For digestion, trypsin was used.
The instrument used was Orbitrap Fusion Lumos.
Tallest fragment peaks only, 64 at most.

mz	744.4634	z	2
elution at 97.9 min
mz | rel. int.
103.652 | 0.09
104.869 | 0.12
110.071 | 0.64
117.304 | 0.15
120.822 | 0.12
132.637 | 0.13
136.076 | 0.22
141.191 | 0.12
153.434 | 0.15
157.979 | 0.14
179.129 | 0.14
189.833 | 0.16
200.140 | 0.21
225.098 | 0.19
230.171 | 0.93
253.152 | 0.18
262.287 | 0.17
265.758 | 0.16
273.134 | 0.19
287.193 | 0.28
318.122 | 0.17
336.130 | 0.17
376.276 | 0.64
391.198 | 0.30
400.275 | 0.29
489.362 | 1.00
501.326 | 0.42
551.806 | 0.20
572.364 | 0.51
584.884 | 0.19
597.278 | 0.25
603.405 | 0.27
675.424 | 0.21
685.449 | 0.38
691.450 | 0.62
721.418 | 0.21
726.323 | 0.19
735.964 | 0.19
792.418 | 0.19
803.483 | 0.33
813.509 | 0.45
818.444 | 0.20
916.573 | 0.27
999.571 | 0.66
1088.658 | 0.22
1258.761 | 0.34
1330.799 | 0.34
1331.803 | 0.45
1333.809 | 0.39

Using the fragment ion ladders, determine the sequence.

The precursor ion (m/z 744.4634, charge 2+) has a neutral mass of 1486.912 Da.

For the y series, read from the C-terminus and start from water plus a proton (19.018):
y1 376.276: +357.258 = K(+229.16)
y2 489.362: +113.086 = L/I
y? 675.424: +186.062 = a gap consistent with W, or A + D, or E + G
y? 803.483: +128.059 = Q
y? 916.573: +113.090 = L/I
y? 1088.658: +172.085 = a gap consistent with A + T
Difference between MH+ and the last y ion: 399.26 = a gap consistent with A + V, or G + L/I, after taking off the terminal +229.16

The b ladder begins at 1.007 (a proton) and is read from the N-terminus:
b1 287.193: +286.186 = G with the terminal +229.16
b2 400.275: +113.082 = L/I
b3 501.326: +101.051 = T
b4 572.364: +71.038 = A
b5 685.449: +113.085 = L/I
b6 813.509: +128.060 = Q
b? 999.571: +186.062 = a gap consistent with W, or A + D, or E + G
Gap between the last b ion and the whole peptide (MH+, less water): 470.34 = a gap consistent with K(+229.16) + L/I

Partial sequence: [TMT6plex]-GLTALQ[186.062 Da]LK[TMT6plex]. Read L as L or I.

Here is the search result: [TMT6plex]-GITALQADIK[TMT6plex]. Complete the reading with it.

AD accounts for the 186.062 gap (calc. 186.064).
Whole peptide: calculated 1486.912 Da, measured 1486.912.

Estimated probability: 0.99
Matched peaks: intact tag at 230.171; b1 at 287.193; y1 at 376.276; b2 at 400.275; y2 at 489.362; b3 at 501.326; b4 at 572.364; y4 at 675.424; b5 at 685.449; p-NH3 2+ at 735.964; y5 at 803.483; b6 at 813.509; y6 at 916.573; b8 at 999.571; y8 at 1088.658